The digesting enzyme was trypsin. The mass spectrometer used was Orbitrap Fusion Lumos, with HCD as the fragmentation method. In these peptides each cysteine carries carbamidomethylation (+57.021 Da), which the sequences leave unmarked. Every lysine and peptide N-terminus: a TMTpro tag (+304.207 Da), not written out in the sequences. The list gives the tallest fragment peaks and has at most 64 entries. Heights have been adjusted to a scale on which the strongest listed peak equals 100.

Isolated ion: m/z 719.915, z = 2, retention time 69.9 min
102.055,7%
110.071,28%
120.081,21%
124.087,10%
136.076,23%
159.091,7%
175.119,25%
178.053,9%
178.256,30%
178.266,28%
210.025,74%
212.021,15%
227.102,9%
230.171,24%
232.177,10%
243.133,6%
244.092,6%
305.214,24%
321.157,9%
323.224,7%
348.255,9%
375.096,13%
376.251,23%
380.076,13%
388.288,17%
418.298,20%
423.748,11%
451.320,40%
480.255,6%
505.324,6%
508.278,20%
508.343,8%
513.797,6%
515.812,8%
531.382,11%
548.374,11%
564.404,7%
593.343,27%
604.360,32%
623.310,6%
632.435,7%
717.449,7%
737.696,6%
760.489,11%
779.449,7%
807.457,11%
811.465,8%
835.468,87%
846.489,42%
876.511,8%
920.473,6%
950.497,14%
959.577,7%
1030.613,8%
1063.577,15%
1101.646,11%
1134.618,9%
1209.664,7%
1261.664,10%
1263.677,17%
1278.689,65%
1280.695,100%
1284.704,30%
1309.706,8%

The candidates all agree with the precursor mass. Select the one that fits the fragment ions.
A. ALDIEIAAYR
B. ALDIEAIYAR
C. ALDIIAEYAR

Option A.

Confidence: near certain, 99%
Identified fragments: 175.12 is y1; 480.26 is y4; 593.34 is y5; 835.47 is y7; 950.50 is y8; 1063.58 is y9; 376.25 is b1; 604.36 is b3; 717.45 is b4; 846.49 is b5; 959.58 is b6; 1030.61 is b7; 1101.65 is b8; 321.16 is y2-NH3; 348.26 is a1; 102.06 is E immonium; 136.08 is Y immonium; 305.21 is intact tag